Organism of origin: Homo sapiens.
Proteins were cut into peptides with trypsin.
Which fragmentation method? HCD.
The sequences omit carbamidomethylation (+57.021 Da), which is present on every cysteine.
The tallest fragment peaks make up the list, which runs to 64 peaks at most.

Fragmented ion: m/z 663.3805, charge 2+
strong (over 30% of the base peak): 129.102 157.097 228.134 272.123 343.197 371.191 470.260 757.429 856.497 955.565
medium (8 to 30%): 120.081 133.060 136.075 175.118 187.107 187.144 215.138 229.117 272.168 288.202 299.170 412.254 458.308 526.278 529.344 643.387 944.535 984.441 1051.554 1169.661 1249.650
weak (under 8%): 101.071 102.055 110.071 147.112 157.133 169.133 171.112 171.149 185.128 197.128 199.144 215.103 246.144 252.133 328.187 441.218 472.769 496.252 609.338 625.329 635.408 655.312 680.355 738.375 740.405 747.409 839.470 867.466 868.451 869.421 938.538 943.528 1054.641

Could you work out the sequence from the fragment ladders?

A neutral mass of 1324.746 Da follows from the precursor at m/z 663.3805 with charge 2+.

y series from the C-terminal end, starting value H2O + H+ (19.018):
y1 175.118: +156.100 = R
y2 288.202: +113.084 = L/I
y4 458.308: +170.106 = tentatively A + V, or G + L/I, order unknown
y5 529.344: +71.036 = A
y6 643.387: +114.043 = N
y7 757.429: +114.042 = N
y8 856.497: +99.068 = V
y9 955.565: +99.068 = V
y10 1054.641: +99.076 = V
y11 1169.661: +115.020 = D
From the final y ion to the whole peptide (MH+): 156.09 = tentatively R, or G + V, order unknown

In the b series, reading runs from the N-terminus and begins at a proton (1.007):
b ion 157.097: +156.090 = tentatively R, or G + V, order unknown
b ion 272.123: +115.026 = D
b ion 371.191: +99.068 = V
b ion 470.260: +99.069 = V
b ion 868.451: +398.191 = a stretch of undetermined residues

Combined: (156.090 Da)DVVVNNA(170.106 Da)LR. These steps give only the mass of each gap. Each L may be isoleucine.

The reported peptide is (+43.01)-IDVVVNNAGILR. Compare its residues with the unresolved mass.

The gap of 156.090 is (+43.01)-I, calculated 156.090.
The gap of 170.106 is GI, calculated 170.106.
The peptide's calculated mass is 1324.746 Da.

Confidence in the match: 99%
Assignments: 856.497 [y8], 371.191 [b3], 955.565 [y9], 272.123 [b2], 757.429 [y7], 157.097 [b1], 343.197 [a3], 129.102 [a1], 470.260 [b4], 175.118 [y1], 1169.661 [y11], 458.308 [y4], 643.387 [y6], 288.202 [y2], 187.107 [DV-CO internal], 529.344 [y5], 412.254 [VVVN internal], 839.470 [y8-NH3], 1054.641 [y10], 199.144 [VV internal], 171.149 [VV-CO internal], 740.405 [y7-NH3], 938.538 [y9-NH3], 215.103 [DV internal], 171.112 [GI internal], 868.451 [b8]